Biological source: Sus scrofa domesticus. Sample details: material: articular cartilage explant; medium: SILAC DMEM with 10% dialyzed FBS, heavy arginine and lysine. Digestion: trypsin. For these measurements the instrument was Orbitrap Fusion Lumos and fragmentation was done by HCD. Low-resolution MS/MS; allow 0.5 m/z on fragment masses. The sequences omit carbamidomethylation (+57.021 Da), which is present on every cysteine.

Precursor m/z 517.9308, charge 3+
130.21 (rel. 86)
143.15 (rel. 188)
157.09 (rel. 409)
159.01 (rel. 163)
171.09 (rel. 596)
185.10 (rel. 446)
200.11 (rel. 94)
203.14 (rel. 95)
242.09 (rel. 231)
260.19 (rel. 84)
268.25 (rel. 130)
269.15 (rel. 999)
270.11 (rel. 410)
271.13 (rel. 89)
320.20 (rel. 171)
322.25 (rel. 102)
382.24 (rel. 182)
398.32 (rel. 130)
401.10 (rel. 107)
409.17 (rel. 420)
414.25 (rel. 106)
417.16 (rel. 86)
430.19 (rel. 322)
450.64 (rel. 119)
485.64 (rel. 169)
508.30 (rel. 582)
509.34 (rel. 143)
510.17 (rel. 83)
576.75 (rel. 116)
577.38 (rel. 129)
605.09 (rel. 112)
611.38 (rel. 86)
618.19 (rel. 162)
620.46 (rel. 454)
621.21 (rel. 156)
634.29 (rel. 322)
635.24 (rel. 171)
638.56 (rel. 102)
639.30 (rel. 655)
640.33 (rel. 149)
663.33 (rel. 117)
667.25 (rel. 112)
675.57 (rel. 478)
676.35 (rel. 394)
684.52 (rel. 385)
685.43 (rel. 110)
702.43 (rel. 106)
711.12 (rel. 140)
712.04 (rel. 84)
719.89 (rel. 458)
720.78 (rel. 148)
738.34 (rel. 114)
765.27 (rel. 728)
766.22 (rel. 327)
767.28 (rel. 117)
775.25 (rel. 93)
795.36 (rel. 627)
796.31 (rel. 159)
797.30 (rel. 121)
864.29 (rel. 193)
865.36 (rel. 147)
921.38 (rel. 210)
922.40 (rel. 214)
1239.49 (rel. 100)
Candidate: LAQSNGWGVMVSHR(+10.01)
Conf.: near certain, 99%
Close rivals: none
PTMs: a heavy SILAC label on R14 | Molecular formula: C60[13C]6H104N18[15N]4O19S | Calculated monoisotopic mass: 1550.7651 Da | Neutral mass: 1550.771 Da | Stretches of unproven order: A2-Q3, N5-W7, H13-R14
Peaks accounted for:
a2 157.09
imm W 159.01
y1 or b2 185.10
y5²⁺ 320.20
y2 322.25
b4-H2O 382.24
y7²⁺ 398.32
y3 409.17
y4 508.30
y4 iso1 509.34
y10²⁺ 576.75
y11-H2O²⁺ 611.38
y11²⁺ 620.46
y5 639.30
y5 iso1 640.33
y12²⁺ or b13²⁺ 684.52
y13²⁺ 719.89
y6 738.34
y7 795.36
y7 iso1 796.31
y11 1239.49